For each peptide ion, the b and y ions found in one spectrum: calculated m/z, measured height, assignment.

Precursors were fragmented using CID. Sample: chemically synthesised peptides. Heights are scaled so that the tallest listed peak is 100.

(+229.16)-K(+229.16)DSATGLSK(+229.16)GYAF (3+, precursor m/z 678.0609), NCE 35
294.218 5 b1(2+)
351.731 100 b2(2+)
395.247 11 b3(2+)
430.766 14 b4(2+)
481.290 16 b5(2+)
509.800 48 b6(2+)
536.305 5 y8(2+)
566.342 39 b7(2+)
586.829 5 y9(2+)
587.428 5 b1
609.858 14 b8(2+)
665.864 9 y11(2+)
702.455 11 b2
788.487 16 b9(2+)
789.487 5 b3
814.466 14 y5
816.998 7 b10(2+)
860.524 9 b4
898.530 9 b11(2+)
901.498 52 y6
934.048 7 b12(2+)
961.572 2 b5
1014.582 7 y7
1018.593 2 b6
1071.604 20 y8
1131.677 5 b7
1172.651 11 y9
1243.688 5 y10
1330.720 27 y11
1445.747 2 y12

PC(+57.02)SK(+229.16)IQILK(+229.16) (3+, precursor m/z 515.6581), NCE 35
258.091 14 b2
345.123 7 b3
351.694 57 b4(2+)
365.755 2 y4(2+)
376.276 50 y1
408.236 78 b5(2+)
422.297 1 y5(2+)
472.265 84 b6(2+)
489.360 100 y2
528.807 29 b7(2+)
585.349 21 b8(2+)
600.926 21 y6(2+)
602.444 77 y3
644.442 75 y7(2+)
702.381 12 b4
724.457 21 y8(2+)
730.502 41 y4
815.465 10 b5
843.586 8 y5

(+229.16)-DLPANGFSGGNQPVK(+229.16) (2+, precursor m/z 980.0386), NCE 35
345.197 49 b1
376.276 41 y1
458.281 50 b2
475.344 5 y2
555.334 7 b3
572.397 76 y3
626.371 14 b4
667.357 1 y11(2+)
700.456 8 y4
702.875 2 y12(2+)
740.414 23 b5
751.402 18 y13(2+)
797.435 13 b6
807.944 14 y14(2+)
814.498 7 y5
871.520 14 y6
928.541 23 y7
944.504 27 b7
1015.573 31 y8
1031.536 15 b8
1088.557 6 b9
1145.579 7 b10
1162.642 11 y9
1219.663 25 y10
1259.622 21 b11
1333.706 16 y11
1387.680 62 b12
1404.743 8 y12
1484.733 13 b13
1501.796 100 y13
1583.802 33 b14
1614.880 27 y14

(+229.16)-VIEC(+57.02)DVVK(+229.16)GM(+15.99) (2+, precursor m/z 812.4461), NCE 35
329.239 26 b1
389.738 2 y5(2+)
442.323 22 b2
527.267 2 y7(2+)
571.365 31 b3
580.333 17 y3
591.788 4 y8(2+)
648.331 8 y9(2+)
679.401 12 y4
701.412 100 b8(2+)
729.923 49 b9(2+)
731.396 14 b4
778.469 52 y5
846.423 77 b5
893.496 8 y6
945.491 23 b6
1044.560 28 b7
1053.527 17 y7
1182.570 16 y8
1295.654 20 y9
1401.818 5 b8

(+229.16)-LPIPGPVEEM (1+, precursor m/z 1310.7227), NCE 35
440.307 3 b2
553.391 30 b3
604.265 5 y5
661.286 1 y6
707.465 5 b5
758.339 100 y7
804.518 1 b6
871.423 2 y8
903.586 5 b7
968.476 34 y9
1032.629 17 b8
1161.672 18 b9